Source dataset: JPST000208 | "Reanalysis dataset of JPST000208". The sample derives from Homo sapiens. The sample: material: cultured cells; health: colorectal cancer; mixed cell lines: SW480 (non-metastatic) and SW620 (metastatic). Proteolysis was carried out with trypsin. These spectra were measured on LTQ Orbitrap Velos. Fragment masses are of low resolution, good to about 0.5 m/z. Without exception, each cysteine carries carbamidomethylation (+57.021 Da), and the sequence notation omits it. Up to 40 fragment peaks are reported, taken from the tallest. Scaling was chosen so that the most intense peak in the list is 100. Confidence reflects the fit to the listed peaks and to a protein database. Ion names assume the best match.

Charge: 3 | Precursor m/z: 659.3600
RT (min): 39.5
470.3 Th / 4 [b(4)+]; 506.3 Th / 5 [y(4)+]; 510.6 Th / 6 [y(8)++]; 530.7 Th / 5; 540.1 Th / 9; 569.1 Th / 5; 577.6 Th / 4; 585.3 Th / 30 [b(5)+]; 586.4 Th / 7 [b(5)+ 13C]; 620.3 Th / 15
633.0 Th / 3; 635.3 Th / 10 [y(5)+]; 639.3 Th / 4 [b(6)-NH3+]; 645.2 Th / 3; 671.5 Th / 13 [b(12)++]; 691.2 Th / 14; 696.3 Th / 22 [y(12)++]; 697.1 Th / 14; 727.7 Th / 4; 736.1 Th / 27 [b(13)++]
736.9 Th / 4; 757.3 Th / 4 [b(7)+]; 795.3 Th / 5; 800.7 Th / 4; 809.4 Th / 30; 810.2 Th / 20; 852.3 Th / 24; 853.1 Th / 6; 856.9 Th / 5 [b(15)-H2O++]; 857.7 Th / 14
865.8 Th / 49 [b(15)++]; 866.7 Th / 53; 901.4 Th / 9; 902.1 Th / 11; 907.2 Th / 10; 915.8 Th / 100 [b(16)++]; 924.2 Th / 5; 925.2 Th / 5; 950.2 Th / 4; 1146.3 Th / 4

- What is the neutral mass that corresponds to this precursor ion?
  The m/z less the proton mass (1.00728), all multiplied by 3, is 1975.058 Da.

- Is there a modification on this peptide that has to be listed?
  The answer is no.

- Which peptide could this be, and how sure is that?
  RANKDATAERIDEFIVK (99%)

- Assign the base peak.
  m/z 915.8 is b(16)++: the first 16 residues (RANKDATAERIDEFIV), charge 2+.

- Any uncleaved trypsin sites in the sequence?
  3 in total, after R1, K4 and R10.

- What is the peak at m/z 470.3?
  The peak at m/z 470.3 belongs to b(4)+, i.e. the first 4 residues (RANK), charge 1+.

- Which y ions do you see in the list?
  y4, y5, y8 and y12.